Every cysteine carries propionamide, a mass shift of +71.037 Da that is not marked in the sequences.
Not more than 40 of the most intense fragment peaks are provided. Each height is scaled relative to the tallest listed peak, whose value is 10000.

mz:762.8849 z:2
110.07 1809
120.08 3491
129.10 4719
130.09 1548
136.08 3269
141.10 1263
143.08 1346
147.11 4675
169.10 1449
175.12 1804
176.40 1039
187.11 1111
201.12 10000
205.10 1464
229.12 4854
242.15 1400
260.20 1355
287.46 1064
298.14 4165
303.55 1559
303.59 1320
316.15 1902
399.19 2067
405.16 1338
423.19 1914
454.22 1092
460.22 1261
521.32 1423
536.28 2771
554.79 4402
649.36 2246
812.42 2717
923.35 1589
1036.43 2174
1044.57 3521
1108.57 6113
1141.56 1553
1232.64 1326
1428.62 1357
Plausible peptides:
1. DLSTPAQYILM[Oxidation]EK	confident
Modified residues: oxidation on M11; Formula: C67H109N15O23S; Precursor error: +0.7 ppm; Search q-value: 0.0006; From protein: Ras-related protein Rab-34 (RAB34, A0A3Q1LX70); Position in protein: 170-182; Precursor neutral mass: 1523.755 Da
Assigned peaks:
y1 147.11
y3 423.19
y4 536.28
y5 649.36
y6 812.42
y9 1108.57
y9^2 554.79
b2 229.12
b3 316.15
y1-H2O 129.10
y1-NH3 130.09
y9-CH4SO 1044.57
b3-H2O 298.14
b4-H2O 399.19
a2 201.12
internal PA-CO 141.10
internal PA 169.10
internal PAQY 460.22
immonium Y 136.08

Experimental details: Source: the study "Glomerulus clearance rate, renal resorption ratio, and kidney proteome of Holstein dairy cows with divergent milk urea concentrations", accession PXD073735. Species: Bos taurus. Experimental condition: strain: German Holstein; material: kidney cortex and medulla; medium: total mixed ration, 15% crude protein. The digestion used trypsin. Instrument | Q Exactive HF.